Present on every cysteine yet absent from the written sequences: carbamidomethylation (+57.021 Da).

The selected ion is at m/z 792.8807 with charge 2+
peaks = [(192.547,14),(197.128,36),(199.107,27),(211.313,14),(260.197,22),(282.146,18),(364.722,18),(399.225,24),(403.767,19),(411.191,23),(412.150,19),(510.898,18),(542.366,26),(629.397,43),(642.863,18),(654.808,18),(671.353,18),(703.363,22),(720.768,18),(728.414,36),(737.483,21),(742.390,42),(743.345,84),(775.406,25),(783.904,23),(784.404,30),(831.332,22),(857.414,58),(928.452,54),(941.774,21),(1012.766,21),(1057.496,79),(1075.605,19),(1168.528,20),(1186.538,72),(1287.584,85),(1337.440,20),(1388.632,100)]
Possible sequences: {"VPTTEEADAVAYYR": "confident"}
PTMs: none
Chemical formula: C70H105N17O25
Monoisotopic mass: 1583.7468 Da
Precursor error: +0.1 ppm
Matched intensity: 56%
Source protein: Uncharacterized protein (CTHT_0040850, G0SA34)
Residues: 100-113
Precursor neutral mass: 1583.747 Da
Residues whose order the peaks leave open: V10-R14
Fragment annotation: 197.13 (b2), 199.11 (internal-PT), 399.23 (b4), 671.35 (y5), 742.39 (y6), 743.35 (y13^2+), 857.41 (y7), 928.45 (y8), 1057.50 (y9), 1168.53 (y10-H2O), 1186.54 (y10), 1287.58 (y11), 1388.63 (y12)

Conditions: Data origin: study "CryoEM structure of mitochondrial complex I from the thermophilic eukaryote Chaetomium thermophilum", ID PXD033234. The sample material stems from Thermochaetoides thermophila. Sample conditions: material: purified mitochondrial complex I. The digesting enzyme was trypsin. These are HCD spectra acquired on Orbitrap Fusion Lumos.